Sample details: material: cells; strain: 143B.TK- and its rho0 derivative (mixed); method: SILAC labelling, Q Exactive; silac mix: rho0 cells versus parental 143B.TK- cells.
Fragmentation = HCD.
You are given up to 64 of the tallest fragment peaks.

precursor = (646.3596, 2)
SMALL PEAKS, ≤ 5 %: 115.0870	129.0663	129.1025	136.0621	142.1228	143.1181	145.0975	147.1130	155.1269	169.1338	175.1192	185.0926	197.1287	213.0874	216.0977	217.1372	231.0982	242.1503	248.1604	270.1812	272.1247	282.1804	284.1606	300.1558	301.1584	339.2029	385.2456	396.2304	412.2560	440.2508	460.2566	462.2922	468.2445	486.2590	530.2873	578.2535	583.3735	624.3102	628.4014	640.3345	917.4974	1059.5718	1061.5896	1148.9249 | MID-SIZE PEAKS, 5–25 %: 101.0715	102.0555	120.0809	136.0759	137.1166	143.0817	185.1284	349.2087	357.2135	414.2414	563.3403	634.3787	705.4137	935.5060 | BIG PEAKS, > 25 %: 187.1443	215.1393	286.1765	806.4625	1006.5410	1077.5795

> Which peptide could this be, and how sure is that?
TLAAETAATLTTK
Match confidence: very strong, 99%

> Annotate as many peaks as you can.
187.1443: a2
215.1393: b2
1077.5795: y11
286.1765: b3
806.4625: y8
1006.5410: y10
935.5060: y9
705.4137: y7
634.3787: y6
143.0817: internal-AA
185.1284: internal-LA
357.2135: b4
349.2087: y3
563.3403: y5
102.0555: imm(E)
468.2445: b5-18
115.0870: internal-AA-28
1059.5718: y11-18
462.2922: y4
272.1247: internal-AAE
129.1025: y1-18
530.2873: y11-18(2+)
213.0874: internal-ET-18
248.1604: y2
197.1287: b2-18
917.4974: y9-18
147.1130: y1
640.3345: b7-18
231.0982: internal-ET
339.2029: b4-18
486.2590: b5

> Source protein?
Ribonucleoside-diphosphate reductase large subunit (RRM1, P23921), residues 58 to 70.

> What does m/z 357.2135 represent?
m/z 357.2135 is assigned as b4, that is, the first 4 residues (TLAA), charge 1+.

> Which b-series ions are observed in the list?
b2, b3, b4 and b5.